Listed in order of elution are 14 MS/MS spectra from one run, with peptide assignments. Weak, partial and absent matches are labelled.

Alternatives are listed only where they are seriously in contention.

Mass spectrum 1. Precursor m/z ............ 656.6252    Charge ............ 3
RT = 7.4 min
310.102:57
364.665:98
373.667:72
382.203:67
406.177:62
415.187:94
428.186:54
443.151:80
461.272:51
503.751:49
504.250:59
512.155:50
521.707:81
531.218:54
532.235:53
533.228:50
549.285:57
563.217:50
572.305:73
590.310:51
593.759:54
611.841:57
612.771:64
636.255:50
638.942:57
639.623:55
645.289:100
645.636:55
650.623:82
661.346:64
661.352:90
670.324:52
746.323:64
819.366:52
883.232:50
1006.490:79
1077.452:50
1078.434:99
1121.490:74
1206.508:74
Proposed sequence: RMQNN[Deamidated]TTDDETAEKEGK, probability 0.35 or RMQN[Deamidated]NTTDDETAEKEGK, probability 0.25 or RMQ[Deamidated]NNTTDDETAEKEGK, probability 0.15 or another sequence or form, probability 0.25
Too few site-determining ions to place the modification firmly.
Fragment assignments for the first candidate: 364.665 b6-H2O 2+, 373.667 b6 2+, 415.187 b7-H2O 2+, 461.272 y4, 572.305 y5-H2O, 590.310 y5, 645.289 b5, 650.623 p-H2O 3+, 661.352 y6, 746.323 b6, 1121.490 y10

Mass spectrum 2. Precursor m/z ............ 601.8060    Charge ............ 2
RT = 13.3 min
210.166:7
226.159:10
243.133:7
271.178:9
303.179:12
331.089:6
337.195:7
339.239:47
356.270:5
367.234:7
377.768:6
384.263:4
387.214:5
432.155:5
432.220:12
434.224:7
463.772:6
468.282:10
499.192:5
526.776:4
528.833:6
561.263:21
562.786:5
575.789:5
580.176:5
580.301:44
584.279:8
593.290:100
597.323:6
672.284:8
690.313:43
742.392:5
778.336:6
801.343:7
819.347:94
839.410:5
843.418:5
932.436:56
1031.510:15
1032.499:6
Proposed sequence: K[Carbamyl]VLEEEEQR, probability 0.55 or [Carbamyl]-KVLEEEEQR, probability 0.30
Too few site-determining ions to place the modification firmly.
Fragment assignments for the first candidate: 243.133 int(LE), 271.178 b2, 303.179 y2, 356.270 a3, 367.234 b3-NH3, 384.263 b3, 432.220 y3, 561.263 y4, 593.290 p-NH3 2+, 672.284 y5-H2O, 690.313 y5, 801.343 y6-H2O, 819.347 y6, 932.436 y7, 1031.510 y8

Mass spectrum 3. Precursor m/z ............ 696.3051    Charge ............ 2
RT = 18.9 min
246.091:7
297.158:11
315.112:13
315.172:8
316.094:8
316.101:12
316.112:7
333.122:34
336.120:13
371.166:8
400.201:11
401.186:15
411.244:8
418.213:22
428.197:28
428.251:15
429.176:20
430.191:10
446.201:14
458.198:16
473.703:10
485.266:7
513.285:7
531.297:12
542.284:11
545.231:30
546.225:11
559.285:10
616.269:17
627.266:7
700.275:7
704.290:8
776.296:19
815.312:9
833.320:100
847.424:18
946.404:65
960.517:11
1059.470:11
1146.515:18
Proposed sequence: MNSLLGC[Carbamidomethyl]ASSQHS, probability 0.75 or another sequence or form, probability 0.25
Fragment assignments: 246.091 b2, 315.112 b3-H2O, 316.094 b3-NH3, 333.122 b3, 371.166 y3, 418.213 a4, 428.197 b4-H2O, 428.251 int(NSLL), 429.176 b4-NH3, 446.201 b4, 458.198 y4, 473.703 y9 2+, 531.297 a5, 545.231 y5, 559.285 b5, 616.269 y6, 776.296 y7, 815.312 y8-H2O, 833.320 y8, 946.404 y9, 1059.470 y10, 1146.515 y11

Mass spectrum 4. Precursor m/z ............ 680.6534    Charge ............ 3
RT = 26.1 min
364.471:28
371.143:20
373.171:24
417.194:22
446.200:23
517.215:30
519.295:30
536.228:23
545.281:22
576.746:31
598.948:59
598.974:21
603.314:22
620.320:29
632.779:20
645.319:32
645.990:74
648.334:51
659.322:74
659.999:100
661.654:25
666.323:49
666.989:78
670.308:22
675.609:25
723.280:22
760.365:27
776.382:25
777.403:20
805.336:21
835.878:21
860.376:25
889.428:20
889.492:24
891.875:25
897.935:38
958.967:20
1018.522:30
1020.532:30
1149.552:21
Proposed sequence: [Carbamyl]-AMKDEEKM[Oxidation]ELQEMQLK, probability 0.10 or [Carbamyl]-AMKDEEKM[Oxidation]EIQEMQLK, probability 0.10 or [Carbamyl]-AM[Oxidation]KDEEKMELQEMQLK, probability 0.05 or another sequence or form, probability 0.75
Fragment assignments for the first candidate: 519.295 y4, 632.779 b10 2+, 648.334 y5, 659.322 p-CH4SO 3+, 889.428 y14-NH3 2+, 889.492 y7, 897.935 y14 2+, 1018.522 y8

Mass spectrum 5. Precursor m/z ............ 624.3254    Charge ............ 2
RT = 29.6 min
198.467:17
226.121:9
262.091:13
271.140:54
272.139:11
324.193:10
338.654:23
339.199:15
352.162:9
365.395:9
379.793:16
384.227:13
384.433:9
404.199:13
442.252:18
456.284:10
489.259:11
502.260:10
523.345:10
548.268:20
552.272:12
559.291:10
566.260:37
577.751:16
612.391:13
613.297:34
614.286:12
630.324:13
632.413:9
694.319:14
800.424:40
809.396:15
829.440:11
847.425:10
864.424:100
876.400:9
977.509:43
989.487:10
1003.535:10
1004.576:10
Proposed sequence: [Carbamyl]-NIIGLQM[Oxidation]GTNK, probability 0.80 or another sequence or form, probability 0.20
Fragment assignments: 271.140 b2, 338.654 y6-H2O 2+, 384.227 b3, 489.259 y9 2+, 502.260 y5-CH4SO, 566.260 y5, 630.324 y6-CH4SO, 694.319 y6, 800.424 y8-CH4SO, 864.424 y8, 977.509 y9

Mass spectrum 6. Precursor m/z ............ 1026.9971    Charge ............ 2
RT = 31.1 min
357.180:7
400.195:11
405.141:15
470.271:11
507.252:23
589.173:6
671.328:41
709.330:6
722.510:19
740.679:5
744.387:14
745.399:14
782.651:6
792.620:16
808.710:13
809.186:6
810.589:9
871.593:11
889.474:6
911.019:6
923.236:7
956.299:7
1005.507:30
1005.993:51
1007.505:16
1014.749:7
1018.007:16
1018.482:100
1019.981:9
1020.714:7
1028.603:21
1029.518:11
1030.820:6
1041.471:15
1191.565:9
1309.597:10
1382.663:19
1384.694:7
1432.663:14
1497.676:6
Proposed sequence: [Carbamyl]-GWLRDPNASPGDAGEQAIR, probability 0.35 or another sequence or form, probability 0.65
Fragment assignments: 400.195 b3, 470.271 y4-NH3, 507.252 y10 2+, 671.328 b5, 744.387 y7, 1018.007 p-H2O 2+, 1018.482 p-NH3 2+, 1309.597 b12, 1382.663 y14, 1497.676 y15

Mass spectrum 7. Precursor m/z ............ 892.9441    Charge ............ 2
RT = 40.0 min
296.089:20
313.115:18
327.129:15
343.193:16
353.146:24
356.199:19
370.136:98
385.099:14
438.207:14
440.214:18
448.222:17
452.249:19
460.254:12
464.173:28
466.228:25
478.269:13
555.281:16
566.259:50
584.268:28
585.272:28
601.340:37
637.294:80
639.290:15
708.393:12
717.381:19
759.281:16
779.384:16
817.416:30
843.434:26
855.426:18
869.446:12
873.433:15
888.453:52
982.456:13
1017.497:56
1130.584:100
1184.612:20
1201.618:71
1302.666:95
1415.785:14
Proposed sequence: [Carbamyl]-GPDGLTALEATDNQAIR, probability 0.90
Molecular formula: C73H121N23O29
Calculated mass: 1783.8701 Da
Fragment assignments: 313.115 b3, 370.136 b4, 555.281 int(PDGLTA), 566.259 b6-H2O, 584.268 b6, 601.340 y5, 637.294 b7-H2O, 817.416 y7, 888.453 y8, 1017.497 y9, 1130.584 y10, 1201.618 y11, 1302.666 y12

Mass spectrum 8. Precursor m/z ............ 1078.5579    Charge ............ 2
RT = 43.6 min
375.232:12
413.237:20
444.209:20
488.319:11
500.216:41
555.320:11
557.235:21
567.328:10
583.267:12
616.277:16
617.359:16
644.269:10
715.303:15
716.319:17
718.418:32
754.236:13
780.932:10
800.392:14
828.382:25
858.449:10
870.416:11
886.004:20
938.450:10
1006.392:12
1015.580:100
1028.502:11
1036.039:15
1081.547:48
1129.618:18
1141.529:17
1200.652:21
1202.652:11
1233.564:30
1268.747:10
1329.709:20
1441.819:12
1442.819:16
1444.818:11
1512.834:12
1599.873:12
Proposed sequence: C[Pyro-carbamidomethyl]KDIGSALQANPSLTELSLR, probability 0.70 or another sequence or form, probability 0.30
Fragment assignments: 375.232 y3, 488.319 y4, 500.216 b4, 557.235 b5, 616.277 a6, 617.359 y5, 644.269 b6, 715.303 b7, 718.418 y6, 800.392 a8, 828.382 b8, 938.450 b9-H2O, 1015.580 y9, 1129.618 y10, 1141.529 b11, 1200.652 y11, 1441.819 y13, 1442.819 y13 isotope, 1512.834 y14, 1599.873 y15

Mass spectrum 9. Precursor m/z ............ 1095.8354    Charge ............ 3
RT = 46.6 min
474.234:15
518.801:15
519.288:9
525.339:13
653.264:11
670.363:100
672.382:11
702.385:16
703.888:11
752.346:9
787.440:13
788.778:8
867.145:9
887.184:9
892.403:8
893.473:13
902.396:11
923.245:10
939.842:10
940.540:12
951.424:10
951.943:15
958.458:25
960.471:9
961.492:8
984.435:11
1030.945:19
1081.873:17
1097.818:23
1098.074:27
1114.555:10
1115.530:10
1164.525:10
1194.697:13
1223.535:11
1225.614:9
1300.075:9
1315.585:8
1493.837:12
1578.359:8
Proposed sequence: ALGALVDSC[Carbamidomethyl]APGLC[Carbamidomethyl]PDWDSWDASK[Carbamyl]PVNNAR, probability 0.40 or another sequence or form, probability 0.60
Fragment assignments: 474.234 y4, 525.339 b6, 670.363 y6, 902.396 y15 2+, 958.458 b10, 1030.945 y17 2+, 1114.555 y10, 1164.525 y20 2+, 1225.614 b13, 1300.075 b24-NH3 2+

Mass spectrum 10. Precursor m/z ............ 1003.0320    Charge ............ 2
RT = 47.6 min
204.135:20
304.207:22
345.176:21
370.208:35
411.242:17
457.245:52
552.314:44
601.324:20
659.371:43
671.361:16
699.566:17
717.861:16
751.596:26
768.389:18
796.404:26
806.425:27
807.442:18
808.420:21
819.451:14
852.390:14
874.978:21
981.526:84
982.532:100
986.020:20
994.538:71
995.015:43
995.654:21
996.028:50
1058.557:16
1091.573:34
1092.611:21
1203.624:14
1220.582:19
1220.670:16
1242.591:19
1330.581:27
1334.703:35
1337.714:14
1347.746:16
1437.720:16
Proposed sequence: [Carbamyl]-NVLSLTDKGEVFNELVGK, probability 0.40 or another sequence or form, probability 0.60
Fragment assignments: 204.135 y2, 345.176 int(TDK), 370.208 b3, 457.245 b4, 552.314 b5-H2O, 601.324 y11-H2O 2+, 659.371 y6, 671.361 b6, 768.389 b7-H2O, 806.425 y7, 874.978 y16 2+, 994.538 p-NH3 2+, 1091.573 y10, 1334.703 y12

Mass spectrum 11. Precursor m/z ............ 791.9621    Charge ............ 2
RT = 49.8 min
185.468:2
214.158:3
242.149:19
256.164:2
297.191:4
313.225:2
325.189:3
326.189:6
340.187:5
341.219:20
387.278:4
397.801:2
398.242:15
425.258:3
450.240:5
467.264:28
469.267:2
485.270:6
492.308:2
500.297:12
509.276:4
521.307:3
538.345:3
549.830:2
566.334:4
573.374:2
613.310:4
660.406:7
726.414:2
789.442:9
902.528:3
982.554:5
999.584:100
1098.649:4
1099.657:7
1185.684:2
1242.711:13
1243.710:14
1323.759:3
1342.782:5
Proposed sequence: [Carbamyl]-VVVGSVPLESSVLVR, probability 0.85 or another sequence or form, probability 0.15
Molecular formula: C70H123N19O22
Calculated mass: 1581.9090 Da
Fragment assignments: 214.158 a2, 242.149 b2, 256.164 int(VVG), 313.225 a3, 340.187 int(PLE), 341.219 b3, 387.278 y3, 398.242 b4, 467.264 b5-H2O, 485.270 b5, 500.297 y9 2+, 549.830 y10 2+, 566.334 b6-H2O, 573.374 y5, 660.406 y6, 789.442 y7, 902.528 y8, 982.554 y9-NH3, 999.584 y9, 1098.649 y10, 1185.684 y11, 1242.711 y12, 1243.710 y12 isotope, 1323.759 y13-H2O

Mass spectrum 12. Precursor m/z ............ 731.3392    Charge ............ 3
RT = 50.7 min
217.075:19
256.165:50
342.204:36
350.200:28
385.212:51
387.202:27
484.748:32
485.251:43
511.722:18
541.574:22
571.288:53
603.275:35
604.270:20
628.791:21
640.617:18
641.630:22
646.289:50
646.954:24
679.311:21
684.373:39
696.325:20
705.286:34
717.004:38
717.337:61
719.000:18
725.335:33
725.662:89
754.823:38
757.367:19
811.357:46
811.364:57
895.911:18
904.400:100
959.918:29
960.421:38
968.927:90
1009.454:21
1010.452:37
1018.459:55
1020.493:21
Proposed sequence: unknown

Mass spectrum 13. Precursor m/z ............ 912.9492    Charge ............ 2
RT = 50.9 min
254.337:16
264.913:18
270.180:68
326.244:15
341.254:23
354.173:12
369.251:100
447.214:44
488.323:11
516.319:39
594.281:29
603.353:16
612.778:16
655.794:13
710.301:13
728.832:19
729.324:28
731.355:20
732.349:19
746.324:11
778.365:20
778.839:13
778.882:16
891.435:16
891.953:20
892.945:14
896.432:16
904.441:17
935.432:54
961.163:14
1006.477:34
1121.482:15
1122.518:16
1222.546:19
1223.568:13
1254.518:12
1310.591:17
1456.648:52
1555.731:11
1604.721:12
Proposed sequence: [Carbamyl]-LLVFSTDAGFHFAGDGK, probability 0.90
Molecular formula: C84H121N21O25
Calculated mass: 1823.8842 Da
Fragment assignments: 270.180 b2, 341.254 a3, 369.251 b3, 447.214 y5, 488.323 a4, 516.319 b4, 594.281 y6, 603.353 b5, 728.832 y14 2+, 731.355 y7, 778.365 y15 2+, 904.441 p-NH3 2+, 935.432 y9, 1006.477 y10, 1121.482 y11, 1222.546 y12, 1456.648 y14, 1555.731 y15

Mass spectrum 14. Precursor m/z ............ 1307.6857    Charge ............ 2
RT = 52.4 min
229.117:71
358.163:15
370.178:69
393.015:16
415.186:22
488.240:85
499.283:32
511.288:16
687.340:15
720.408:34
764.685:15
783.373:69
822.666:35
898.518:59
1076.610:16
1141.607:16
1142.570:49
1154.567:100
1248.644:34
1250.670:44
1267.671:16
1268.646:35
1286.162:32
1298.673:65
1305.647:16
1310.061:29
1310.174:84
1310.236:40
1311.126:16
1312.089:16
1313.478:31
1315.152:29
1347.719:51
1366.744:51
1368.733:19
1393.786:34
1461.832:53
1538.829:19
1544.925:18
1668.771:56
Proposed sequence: C[Pyro-carbamidomethyl]IIVEEGKEILVGDVGVTITDPFK, probability 0.40 or another sequence or form, probability 0.60
Fragment assignments: 358.163 int(VEE), 370.178 b3, 415.186 int(VEEG), 1076.610 y10, 1154.567 b10, 1248.644 y12, 1267.671 b11, 1298.673 p-H2O 2+, 1347.719 y13, 1366.744 b12

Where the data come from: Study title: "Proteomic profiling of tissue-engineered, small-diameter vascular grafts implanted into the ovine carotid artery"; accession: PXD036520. Taxon: Ovis aries. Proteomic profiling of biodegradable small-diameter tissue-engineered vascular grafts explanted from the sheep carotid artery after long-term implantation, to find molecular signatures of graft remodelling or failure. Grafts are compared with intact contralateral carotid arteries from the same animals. The peptides come from proteins digested with trypsin. MS used: timsTOF Pro.